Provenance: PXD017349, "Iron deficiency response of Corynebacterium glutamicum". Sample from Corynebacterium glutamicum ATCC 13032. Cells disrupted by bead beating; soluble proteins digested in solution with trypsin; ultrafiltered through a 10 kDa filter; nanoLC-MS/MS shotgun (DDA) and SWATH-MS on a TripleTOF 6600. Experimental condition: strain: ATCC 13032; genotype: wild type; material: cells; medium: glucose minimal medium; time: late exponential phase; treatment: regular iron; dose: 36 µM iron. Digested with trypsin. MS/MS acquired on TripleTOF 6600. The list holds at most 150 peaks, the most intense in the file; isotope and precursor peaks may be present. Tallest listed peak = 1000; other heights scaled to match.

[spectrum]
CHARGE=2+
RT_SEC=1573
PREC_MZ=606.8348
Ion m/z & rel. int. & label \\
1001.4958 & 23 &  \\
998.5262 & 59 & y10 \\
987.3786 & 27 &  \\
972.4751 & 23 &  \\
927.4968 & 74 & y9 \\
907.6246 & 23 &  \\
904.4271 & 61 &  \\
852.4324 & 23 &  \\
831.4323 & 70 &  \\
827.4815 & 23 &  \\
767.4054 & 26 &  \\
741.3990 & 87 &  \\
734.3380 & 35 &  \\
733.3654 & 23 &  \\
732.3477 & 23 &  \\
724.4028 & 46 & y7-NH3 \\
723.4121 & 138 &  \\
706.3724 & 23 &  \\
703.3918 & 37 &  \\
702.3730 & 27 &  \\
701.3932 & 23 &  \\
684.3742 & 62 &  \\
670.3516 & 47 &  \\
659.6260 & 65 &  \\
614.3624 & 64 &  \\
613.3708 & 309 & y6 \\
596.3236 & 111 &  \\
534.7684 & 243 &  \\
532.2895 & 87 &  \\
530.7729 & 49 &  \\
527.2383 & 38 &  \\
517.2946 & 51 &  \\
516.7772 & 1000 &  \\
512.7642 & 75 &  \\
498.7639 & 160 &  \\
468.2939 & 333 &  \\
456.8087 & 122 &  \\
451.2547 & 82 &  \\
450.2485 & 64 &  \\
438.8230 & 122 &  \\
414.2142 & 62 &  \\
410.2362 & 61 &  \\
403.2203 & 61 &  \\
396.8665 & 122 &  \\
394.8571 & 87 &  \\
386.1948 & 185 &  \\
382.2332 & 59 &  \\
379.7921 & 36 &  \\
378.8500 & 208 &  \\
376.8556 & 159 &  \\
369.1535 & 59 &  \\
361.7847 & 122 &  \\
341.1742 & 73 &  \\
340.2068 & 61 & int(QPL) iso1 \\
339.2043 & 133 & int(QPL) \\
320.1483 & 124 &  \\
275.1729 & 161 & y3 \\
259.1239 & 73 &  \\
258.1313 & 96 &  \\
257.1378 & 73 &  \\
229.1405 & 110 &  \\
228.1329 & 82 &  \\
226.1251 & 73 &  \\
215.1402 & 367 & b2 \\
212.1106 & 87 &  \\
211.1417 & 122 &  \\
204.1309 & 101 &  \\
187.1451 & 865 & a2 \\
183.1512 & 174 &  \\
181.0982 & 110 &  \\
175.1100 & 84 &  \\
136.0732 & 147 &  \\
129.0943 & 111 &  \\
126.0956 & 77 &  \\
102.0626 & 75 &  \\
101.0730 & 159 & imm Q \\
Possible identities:
#1 TLAGEQPLQAGK (90%)
Chemical formula: C52H89N15O18
Theoretical neutral mass: 1211.6510 Da
Error: +3.3 ppm
Intensity explained: 26%
Protein match: ABC-type transporter, duplicated ATPase component (Cgl0912, Q8NRX9)
Organism: Corynebacterium glutamicum
Order not fixed by the main ion series: T1-L2, G4-Q6, P7-Q9, A10-K12